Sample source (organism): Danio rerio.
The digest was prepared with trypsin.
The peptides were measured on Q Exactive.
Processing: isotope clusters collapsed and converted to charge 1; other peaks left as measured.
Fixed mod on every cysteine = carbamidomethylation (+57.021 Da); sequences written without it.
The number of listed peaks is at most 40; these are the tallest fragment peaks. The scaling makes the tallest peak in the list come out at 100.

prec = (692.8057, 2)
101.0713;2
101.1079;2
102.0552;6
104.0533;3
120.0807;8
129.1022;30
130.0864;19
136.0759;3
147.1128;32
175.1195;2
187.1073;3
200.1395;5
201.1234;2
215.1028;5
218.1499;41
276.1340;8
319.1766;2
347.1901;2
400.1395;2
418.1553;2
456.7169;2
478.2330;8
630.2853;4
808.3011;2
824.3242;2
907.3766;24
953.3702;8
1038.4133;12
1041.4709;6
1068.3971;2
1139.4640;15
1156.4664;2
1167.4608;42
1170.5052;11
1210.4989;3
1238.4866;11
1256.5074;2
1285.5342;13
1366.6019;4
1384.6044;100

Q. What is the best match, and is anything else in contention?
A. {"VDEERYDMEAK": "99%"}

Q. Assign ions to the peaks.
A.
mz,ion
101.1079,immonium K
102.0552,immonium E
104.0533,immonium M
129.1022,y1-H2O+
130.0864,y1-NH3+
136.0759,immonium Y
147.1128,y1+
187.1073,a2+
200.1395,y2-H2O+
201.1234,y2-NH3+
215.1028,b2+
218.1499,y2+
347.1901,y3+
456.7169,y7++
478.2330,y4+
907.3766,b7+
1038.4133,b8+
1041.4709,y8+
1139.4640,a9+
1167.4608,b9+
1170.5052,y9+
1210.4989,a10+
1238.4866,b10+
1285.5342,y10+
1384.6044,precursor+

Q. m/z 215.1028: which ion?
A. Ion b2+ is the peak at m/z 215.1028: the first 2 residues (VD), charge 1+.

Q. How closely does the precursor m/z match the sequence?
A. Computed m/z 692.8061, giving -0.6 ppm error.